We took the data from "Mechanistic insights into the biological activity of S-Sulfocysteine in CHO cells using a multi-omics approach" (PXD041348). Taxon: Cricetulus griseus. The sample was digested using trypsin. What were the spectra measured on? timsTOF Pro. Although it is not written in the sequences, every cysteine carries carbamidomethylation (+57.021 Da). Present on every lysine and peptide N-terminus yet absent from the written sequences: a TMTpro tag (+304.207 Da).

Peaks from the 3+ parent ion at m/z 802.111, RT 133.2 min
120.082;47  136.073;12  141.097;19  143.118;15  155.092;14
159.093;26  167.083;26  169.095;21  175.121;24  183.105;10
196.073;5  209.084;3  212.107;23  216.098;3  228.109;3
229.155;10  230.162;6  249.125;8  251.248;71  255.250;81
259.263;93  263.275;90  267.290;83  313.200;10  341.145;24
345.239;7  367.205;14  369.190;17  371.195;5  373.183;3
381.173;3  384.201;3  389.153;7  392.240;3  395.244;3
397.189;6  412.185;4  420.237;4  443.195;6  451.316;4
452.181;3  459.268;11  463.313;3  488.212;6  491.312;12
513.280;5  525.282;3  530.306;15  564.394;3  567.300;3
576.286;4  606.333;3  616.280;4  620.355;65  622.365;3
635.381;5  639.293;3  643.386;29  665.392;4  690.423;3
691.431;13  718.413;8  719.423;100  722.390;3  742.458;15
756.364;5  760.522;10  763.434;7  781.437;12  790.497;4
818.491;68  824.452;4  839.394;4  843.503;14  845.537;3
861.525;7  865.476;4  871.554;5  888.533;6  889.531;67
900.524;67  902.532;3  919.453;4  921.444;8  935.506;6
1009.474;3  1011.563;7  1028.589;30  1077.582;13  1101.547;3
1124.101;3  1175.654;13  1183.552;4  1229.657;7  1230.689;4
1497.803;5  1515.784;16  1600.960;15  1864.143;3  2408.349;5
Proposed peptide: SVEVVAPNEFQGTVIAGINR - high, 99%
PTMs: only the fixed ones | Elemental formula: C100[13C]7H175N27[15N]2O33 | Backbone bonds with an ion: 15 of 19 | Species: Cricetulus griseus | Stretches of unproven order: P7-E9, G17-N19
Explained peaks:
719.42	b4
818.49	b5
889.53	b6
900.52	y9
620.36	b3
120.08	Imm-F
1028.59	y10
643.39	y6
341.15	internal-PNE
175.12	y1
1515.78	y14
530.31	y5
742.46	y7
843.50	y8
1175.65	y11
691.43	a4
491.31	b2
459.27	y4
1229.66	b9
1011.56	y10-17
488.21	internal-PNEF
1497.80	y14-18
513.28	y5-17
790.50	a5
412.19	internal-APNE
392.24	b1
463.31	a2